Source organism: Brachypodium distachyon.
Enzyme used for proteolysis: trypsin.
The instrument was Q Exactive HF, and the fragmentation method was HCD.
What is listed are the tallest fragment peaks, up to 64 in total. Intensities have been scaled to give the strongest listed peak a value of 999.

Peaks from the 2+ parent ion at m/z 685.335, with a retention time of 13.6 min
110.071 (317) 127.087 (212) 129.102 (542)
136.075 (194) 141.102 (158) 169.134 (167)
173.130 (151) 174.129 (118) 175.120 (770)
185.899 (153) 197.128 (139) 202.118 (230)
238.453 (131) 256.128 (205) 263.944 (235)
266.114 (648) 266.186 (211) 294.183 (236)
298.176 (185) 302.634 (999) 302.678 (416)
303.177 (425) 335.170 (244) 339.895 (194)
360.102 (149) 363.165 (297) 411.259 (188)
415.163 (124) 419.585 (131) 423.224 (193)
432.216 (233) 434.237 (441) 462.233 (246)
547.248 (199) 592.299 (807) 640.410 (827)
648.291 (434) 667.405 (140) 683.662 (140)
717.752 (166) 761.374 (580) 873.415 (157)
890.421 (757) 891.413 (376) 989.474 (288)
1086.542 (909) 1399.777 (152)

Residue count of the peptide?
A total of 12 residues.

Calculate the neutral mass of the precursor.
The m/z less the proton mass (1.00728), all multiplied by 2, is 1368.655 Da.

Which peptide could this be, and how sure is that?
EGPPVELTDEQR (high, 99%)

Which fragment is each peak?
y1+ 175.120, y2+ 303.177, y3+ 432.216, y4+ 547.248, y5+ 648.291, y6+ 761.374, y7+ 890.421, y8+ 989.474, y9+ 1086.542, y10++ 592.299, b3-H2O+ 266.114, b4-H2O+ 363.165, b5-H2O+ 462.233, a3+ 256.128, int PV-CO 169.134, int PV 197.128, int PPV 294.183, int PPVE 423.224

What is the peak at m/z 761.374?
The signal at m/z 761.374 corresponds to y6+, namely the last 6 residues (LTDEQR), charge 1+.

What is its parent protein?
Pre-mRNA-processing factor 17 (LOC100842063, I1H4S2), residues 195 to 206; number of other genes with the same peptide: 1.

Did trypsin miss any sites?
No, none.